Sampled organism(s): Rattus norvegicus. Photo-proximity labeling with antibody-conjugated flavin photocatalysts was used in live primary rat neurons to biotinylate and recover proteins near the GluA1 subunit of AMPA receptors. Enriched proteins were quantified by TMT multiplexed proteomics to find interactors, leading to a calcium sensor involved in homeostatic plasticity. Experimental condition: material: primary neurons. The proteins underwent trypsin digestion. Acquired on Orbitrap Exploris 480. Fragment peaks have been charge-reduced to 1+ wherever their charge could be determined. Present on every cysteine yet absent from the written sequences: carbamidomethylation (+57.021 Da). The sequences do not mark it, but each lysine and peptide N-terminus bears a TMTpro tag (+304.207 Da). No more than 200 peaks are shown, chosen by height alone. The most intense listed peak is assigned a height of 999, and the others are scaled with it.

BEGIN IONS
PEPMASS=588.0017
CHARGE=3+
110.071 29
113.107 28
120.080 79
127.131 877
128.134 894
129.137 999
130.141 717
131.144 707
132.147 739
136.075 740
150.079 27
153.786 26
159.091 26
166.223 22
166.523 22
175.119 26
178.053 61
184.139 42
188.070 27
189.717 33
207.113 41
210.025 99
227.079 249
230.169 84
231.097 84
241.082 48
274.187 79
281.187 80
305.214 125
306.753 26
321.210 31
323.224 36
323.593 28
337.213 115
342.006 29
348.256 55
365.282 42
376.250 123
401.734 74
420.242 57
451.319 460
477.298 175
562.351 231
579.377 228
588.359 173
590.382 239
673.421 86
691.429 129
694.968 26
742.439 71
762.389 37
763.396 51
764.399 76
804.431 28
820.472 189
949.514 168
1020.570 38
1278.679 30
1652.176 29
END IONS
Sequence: ATITEEAYQK (prob. 0.99)
Mods: only the fixed ones; Elemental formula: C66[13C]14H130N14[15N]4O25; Theoretical neutral mass: 1760.9806 Da; Error: +1.5 ppm; Matched intensity: 80%; Cleavages seen: 9 of 9; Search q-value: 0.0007
Peak assignments:
y1 451.319
y2 579.377
y3 742.439
b1 376.250
b2 477.298
b3 590.382
b4 691.429
b5 820.472
b6 949.514
y2-NH3 562.351
b4-H2O 673.421
a1 348.256
int TE 231.097
Y immonium 136.075
cleaved tag 305.214
tag reporter 127.131
tag reporter 128.134
tag reporter 129.137
tag reporter 130.141
tag reporter 131.144
tag reporter 132.147